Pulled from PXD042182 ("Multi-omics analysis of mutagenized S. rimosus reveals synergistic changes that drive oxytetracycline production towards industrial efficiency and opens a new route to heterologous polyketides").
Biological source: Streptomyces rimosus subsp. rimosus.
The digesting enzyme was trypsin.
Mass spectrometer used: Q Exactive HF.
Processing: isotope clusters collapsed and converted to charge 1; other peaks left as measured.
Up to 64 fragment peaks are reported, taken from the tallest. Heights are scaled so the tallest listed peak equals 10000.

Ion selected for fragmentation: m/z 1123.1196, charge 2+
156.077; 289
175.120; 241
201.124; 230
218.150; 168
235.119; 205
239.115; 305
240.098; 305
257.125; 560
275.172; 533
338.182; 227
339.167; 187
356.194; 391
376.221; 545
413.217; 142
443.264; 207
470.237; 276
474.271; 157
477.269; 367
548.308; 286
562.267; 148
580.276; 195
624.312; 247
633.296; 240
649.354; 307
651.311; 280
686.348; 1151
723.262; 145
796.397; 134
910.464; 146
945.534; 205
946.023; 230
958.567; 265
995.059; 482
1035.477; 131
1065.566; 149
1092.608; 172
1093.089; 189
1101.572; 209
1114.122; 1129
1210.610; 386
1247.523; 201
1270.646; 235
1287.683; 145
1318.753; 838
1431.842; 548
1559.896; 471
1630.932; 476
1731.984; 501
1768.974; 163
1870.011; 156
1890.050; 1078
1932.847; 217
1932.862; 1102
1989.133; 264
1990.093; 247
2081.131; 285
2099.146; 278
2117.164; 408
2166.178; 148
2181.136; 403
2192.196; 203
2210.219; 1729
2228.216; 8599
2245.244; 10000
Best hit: QQVGTTAQLGFRPVLTATTGAK
Est. probability: 99%
Precursor mass error: +0.9 ppm; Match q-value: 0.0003; Protein's organism: Streptomyces rimosus; Measured neutral mass: 2244.225 Da
Peak assignments: 201.124 y2-NH3; 218.150 y2; 239.115 b2-H2O; 240.098 b2-NH3; 257.125 b2; 275.172 y3; 338.182 b3-H2O; 339.167 b3-NH3; 356.194 b3; 376.221 y4; 413.217 b4; 477.269 y5; 548.308 y6; 649.354 y7; 686.348 b7; 796.397 b8-H2O; 910.464 b9-NH3; 945.534 y19^2; 958.567 y10; 995.059 y20^2; 1114.122 precursor-H2O^2; 1270.646 b12-NH3; 1287.683 b12; 1318.753 y13; 1431.842 y14; 1559.896 y15; 1630.932 y16; 1731.984 y17; 1768.974 b17; 1870.011 b18; 1890.050 y19; 1989.133 y20; 2081.131 b21-H2O; 2099.146 b21; 2117.164 y21; 2245.244 precursor